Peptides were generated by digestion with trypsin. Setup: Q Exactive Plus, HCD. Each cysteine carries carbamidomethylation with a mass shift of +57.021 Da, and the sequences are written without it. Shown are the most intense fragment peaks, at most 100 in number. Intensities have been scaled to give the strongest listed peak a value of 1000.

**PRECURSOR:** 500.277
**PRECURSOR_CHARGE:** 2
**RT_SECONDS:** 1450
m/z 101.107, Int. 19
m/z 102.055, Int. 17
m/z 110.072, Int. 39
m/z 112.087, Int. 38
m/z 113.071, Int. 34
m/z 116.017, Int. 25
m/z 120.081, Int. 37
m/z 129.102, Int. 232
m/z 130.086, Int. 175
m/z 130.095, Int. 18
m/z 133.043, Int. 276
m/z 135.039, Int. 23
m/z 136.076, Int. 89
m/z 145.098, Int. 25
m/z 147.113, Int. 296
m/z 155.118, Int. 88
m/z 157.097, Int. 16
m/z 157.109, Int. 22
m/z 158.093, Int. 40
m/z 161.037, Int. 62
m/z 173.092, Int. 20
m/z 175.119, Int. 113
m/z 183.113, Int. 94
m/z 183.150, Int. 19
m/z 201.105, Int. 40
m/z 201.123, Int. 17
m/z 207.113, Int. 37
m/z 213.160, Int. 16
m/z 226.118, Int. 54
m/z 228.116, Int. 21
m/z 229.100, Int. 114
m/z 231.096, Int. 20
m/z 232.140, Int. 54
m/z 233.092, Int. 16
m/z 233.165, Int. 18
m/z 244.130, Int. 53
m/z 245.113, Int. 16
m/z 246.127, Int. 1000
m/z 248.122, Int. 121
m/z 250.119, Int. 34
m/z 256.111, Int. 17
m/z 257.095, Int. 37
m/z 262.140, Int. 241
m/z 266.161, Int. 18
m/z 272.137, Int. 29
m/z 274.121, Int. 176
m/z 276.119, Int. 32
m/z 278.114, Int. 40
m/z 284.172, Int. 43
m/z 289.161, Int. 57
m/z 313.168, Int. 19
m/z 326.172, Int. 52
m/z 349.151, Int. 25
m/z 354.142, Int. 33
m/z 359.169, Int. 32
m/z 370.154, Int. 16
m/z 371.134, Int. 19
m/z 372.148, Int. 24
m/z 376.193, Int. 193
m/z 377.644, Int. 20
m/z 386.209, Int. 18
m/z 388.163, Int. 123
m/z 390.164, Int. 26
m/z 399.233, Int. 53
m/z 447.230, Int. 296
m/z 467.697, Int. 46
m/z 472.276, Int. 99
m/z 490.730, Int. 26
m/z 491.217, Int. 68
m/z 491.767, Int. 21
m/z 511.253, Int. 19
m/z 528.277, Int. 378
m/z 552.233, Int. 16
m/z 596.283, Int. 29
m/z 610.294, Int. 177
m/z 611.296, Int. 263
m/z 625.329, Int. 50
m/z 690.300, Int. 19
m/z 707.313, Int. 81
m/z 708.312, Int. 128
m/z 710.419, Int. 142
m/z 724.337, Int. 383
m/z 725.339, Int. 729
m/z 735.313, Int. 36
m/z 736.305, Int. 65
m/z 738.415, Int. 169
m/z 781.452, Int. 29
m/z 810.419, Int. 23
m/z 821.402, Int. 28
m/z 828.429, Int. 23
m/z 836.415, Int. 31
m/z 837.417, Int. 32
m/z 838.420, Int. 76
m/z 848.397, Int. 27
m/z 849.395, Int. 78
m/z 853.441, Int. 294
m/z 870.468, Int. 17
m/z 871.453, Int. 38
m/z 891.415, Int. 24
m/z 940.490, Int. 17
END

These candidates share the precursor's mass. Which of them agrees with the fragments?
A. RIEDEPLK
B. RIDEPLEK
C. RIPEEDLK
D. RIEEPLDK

D. Count the b and y ions that match: 3 for A, 2 for B, 4 for C and 9 for D.

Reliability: firm
Explained peaks:
Imm-K 101.107
Imm-E 102.055
Imm-R-NH3 112.087
y1-H2O 129.102
y1-NH3 130.086
y1 147.113
y2-H2O 244.130
y2-NH3 245.113
y2 262.140
b5++ 313.168
internal PLD 326.172
b3 399.233
y4 472.276
precursor-NH3++ 491.767
b4-NH3 511.253
b4 528.277
b5 625.329
a6 710.419
b6 738.415
b7-NH3 836.415
b7 853.441
Probably mixed in: CLNYASGGR/2 at m/z 499.23, with y1 175.119, y2 232.140, b2 274.121, y3 289.161, y4 376.193, b3 388.163, y5 447.230, y6 610.294, y7 724.337, y8 837.417